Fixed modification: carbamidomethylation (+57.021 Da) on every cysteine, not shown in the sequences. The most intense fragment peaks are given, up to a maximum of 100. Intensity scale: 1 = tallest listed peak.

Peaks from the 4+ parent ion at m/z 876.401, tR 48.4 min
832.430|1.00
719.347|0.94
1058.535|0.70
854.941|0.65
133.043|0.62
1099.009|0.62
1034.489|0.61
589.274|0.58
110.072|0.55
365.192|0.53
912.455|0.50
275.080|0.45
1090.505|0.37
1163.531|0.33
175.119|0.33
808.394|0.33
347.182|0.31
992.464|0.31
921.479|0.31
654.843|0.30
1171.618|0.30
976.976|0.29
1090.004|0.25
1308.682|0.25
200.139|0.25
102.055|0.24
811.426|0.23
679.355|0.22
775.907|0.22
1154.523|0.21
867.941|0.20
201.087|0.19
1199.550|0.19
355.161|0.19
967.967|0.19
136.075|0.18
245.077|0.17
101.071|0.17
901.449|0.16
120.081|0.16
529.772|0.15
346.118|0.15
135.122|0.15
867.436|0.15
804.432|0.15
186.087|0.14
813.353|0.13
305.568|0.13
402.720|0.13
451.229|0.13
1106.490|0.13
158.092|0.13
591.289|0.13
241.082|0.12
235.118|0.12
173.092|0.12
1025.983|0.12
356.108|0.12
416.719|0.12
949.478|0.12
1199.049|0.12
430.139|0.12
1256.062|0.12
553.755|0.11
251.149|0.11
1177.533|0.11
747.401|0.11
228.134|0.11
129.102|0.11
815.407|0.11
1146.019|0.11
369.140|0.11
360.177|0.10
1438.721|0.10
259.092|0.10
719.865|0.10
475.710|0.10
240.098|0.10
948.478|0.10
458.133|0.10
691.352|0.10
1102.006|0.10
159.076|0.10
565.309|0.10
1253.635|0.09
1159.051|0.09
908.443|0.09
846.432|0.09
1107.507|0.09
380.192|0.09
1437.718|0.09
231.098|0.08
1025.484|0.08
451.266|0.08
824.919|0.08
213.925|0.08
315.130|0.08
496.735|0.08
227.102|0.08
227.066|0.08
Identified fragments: 175.119 (y1 +R), 451.266 (y3 +YI), 565.309 (y4 +N), 679.355 (y5 +N), 808.394 (y6 +E), 921.479 (y7 +L), 1058.535 (y8 +H), 529.772 (y8 2+), 1171.618 (y9 +L), 1308.682 (y10 +H), 654.843 (y10 2+), 1437.718 (y11 +E), 775.907 (y12 2+ +L), 811.426 (y13 2+ +A), 854.941 (y14 2+ +S), 912.455 (y15 2+ +D), 976.976 (y16 2+ +E), 1034.489 (y17 2+ +D), 1099.009 (y18 2+ +E), 1163.531 (y19 2+ +E), 1199.049 (y20 2+ +A), 1256.062 (y21 2+ +N), 228.134 (b2 +NI), 365.192 (b3 +H), 591.289 (b5 +PE), 719.347 (b6 +Q), 360.177 (b6 2+), 832.430 (b7 +I), 416.719 (b7 2+), 992.464 (b8 +C), 496.735 (b8 2+), 553.755 (b9 2+ +N), 1177.533 (b10 +A), 589.274 (b10 2+), 158.092 (y1-NH3), 846.432 (y14-NH3 2+), 967.967 (y16-H2O 2+), 1025.484 (y17-H2O 2+), 1025.983 (y17-NH3 2+), 1090.004 (y18-H2O 2+), 1090.505 (y18-NH3 2+), 1154.523 (y19-H2O 2+), 347.182 (b3-H2O), 815.407 (b7-NH3), 200.139 (a2), 691.352 (a6), 804.432 (a7), 159.076 (int(SA)), 173.092 (int(AE-CO)), 186.087 (int(NA)), 201.087 (int(AE)), 227.066 (int(ED-H2O)), 227.102 (int(PE)), 231.098 (int(EE-CO)), 235.118 (int(HP)), 241.082 (int(EE-H2O)), 245.077 (int(ED)), 251.149 (int(IH)), 259.092 (int(EE)), 275.080 (int(CN)), 315.130 (int(NAE)), 346.118 (int(CNA)), 355.161 (int(PEQ)), 380.192 (int(LEH)), 451.229 (int(ALEH)), 101.071 (imm(Q)), 102.055 (imm(E)), 110.072 (imm(H)), 133.043 (imm(C(cam))), 136.075 (imm(Y)), 1199.550 (y20 2+ M+1), 1438.721 (y11 M+1)
Peptide call: NIHPEQICNAEEDEDSALEHLHLENNYIR (0.99)
Modified residues: only the fixed ones; Molecular formula: C147H224N44O54S; Intensity explained: 85%; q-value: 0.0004; Source protein: Extracellular matrix protein 2 (Ecm2, Q5FW85); Residues: 616-644; Species: Mus musculus; Precursor neutral mass: 3501.575 Da

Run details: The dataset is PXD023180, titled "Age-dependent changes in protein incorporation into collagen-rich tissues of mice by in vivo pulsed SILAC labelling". Origin (species): Mus musculus. Recorded for this sample: treatment: pulsed SILAC heavy lysine diet. Digest: trypsin. Which fragmentation method? HCD.